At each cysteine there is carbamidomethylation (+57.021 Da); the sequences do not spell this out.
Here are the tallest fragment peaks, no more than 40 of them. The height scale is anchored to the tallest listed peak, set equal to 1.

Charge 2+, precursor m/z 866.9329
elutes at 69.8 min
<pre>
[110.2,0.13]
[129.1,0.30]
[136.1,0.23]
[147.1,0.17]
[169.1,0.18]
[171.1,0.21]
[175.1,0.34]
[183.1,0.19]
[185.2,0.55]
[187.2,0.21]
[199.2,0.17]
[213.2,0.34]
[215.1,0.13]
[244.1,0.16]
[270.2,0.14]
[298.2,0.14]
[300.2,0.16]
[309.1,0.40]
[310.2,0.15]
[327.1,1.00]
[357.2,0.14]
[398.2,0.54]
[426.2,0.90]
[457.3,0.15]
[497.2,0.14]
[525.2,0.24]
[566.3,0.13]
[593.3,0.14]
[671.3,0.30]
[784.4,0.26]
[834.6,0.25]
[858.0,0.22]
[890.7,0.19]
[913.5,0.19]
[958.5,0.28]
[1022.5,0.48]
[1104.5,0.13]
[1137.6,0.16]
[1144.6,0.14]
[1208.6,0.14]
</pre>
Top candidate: [-17.0265]-QSQVVADPVQQLM[+15.9949]YK
Est. probability: 0.99
Monoisotopic mass: 1731.8502 Da
Error: +0.6 ppm
Share of listed intensity explained: 52%
Backbone bonds with an ion: 8 of 14
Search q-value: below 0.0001
Precursor neutral mass: 1731.851 Da
Ion assignments: {"129.1": "y1-H2O", "136.1": "imm(Y)", "147.1": "y1", "171.1": "a2", "199.2": "b2", "309.1": "b3-H2O", "327.1": "b3", "398.2": "a4", "426.2": "b4", "457.3": "y3", "497.2": "a5", "525.2": "b5", "858.0": "p-H2O²⁺", "1022.5": "y8", "1137.6": "y9", "1208.6": "y10"}

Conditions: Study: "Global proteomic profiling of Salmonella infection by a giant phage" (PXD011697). The sample analysed here came from Salmonella phage SPN3US. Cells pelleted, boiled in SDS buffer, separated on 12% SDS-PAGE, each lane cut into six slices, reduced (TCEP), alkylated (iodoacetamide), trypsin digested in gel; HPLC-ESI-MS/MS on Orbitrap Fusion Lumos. Sample details: material: cells; medium: M9CA medium with glucose. Peptides were generated by digestion with trypsin. Recorded on Orbitrap Fusion Lumos. Fragments were measured at unit resolution, so match them within 0.5 m/z.